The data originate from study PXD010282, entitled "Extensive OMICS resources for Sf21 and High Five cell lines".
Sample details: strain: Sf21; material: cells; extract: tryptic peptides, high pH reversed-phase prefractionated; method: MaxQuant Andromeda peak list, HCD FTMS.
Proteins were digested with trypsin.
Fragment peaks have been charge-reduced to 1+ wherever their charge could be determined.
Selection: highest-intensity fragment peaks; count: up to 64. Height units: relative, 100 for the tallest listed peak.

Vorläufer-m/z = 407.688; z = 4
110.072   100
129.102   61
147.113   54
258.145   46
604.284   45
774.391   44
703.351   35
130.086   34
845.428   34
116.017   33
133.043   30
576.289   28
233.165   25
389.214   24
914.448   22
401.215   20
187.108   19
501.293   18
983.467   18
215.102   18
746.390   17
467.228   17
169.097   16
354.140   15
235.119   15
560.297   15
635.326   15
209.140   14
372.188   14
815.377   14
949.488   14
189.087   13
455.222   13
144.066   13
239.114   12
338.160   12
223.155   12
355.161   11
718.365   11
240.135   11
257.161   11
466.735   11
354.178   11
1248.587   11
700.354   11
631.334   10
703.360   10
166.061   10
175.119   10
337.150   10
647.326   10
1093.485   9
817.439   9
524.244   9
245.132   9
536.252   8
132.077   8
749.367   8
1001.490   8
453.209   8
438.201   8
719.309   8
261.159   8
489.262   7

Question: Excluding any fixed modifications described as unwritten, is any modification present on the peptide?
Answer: Yes, record carbamidomethylation on C10 and oxidation on M11.

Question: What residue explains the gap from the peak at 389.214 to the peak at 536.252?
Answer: The spacing comes out at 147.038. That corresponds to methionine (M) with oxidation, residue mass 147.035.

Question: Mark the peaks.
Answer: 147.113 y1 +K; 389.214 y3 +NQ; 536.252 y4 +M(ox); 438.201 y11^3; 215.102 b2 +VD; 453.209 b4 +TH; 703.351 b6 +IH; 235.119 b6^3; 774.391 b7 +A; 845.428 b8 +A; 466.735 b9^2 +S; 129.102 y1-H2O; 130.086 y1-NH3; 257.161 y2-H2O; 258.145 y2-NH3; 372.188 y3-NH3; 719.309 y6-CH4SO; 1248.587 y11-CH4SO; 914.448 b9-H2O; 187.108 a2; 746.390 a7; 239.114 internal TH; 354.140 internal DTH; 467.228 internal DTHI; 110.072 Imm-H; 133.043 Imm-C(cam)

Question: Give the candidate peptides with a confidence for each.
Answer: VDTHIHAASC(cam)M(ox)NQK
Confidence: confident, 99%